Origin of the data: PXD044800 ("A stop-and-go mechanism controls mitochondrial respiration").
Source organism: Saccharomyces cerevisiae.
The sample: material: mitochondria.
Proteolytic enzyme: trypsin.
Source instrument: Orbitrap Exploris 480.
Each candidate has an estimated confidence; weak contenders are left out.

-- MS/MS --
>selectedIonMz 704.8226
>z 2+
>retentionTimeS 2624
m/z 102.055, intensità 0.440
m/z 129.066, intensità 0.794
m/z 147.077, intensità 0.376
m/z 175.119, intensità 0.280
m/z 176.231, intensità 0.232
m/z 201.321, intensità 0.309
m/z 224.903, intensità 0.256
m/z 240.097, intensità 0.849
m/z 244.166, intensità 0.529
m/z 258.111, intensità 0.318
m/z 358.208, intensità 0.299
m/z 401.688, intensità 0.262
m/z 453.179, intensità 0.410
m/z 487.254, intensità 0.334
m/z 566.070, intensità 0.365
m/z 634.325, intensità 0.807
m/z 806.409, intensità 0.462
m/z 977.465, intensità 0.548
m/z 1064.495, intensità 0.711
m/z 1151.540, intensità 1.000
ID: EQSSGNTAFENPK, probability 0.99
Modified residues: none
Theoretical neutral mass: 1407.6266 Da
Precursor mass error: +2.8 ppm
Bond coverage: 8 of 12
Protein's organism: Saccharomyces cerevisiae
Residues whose order the peaks leave open: E1-Q2, G5-N6, T7-A8, P12-K13
Assigned peaks: 102.055 is a1 | 240.097 is b2-18 | 244.166 is y2 | 258.111 is b2 | 358.208 is y3 | 487.254 is y4 | 634.325 is y5 | 806.409 is y7 | 977.465 is y9 | 1064.495 is y10 | 1151.540 is y11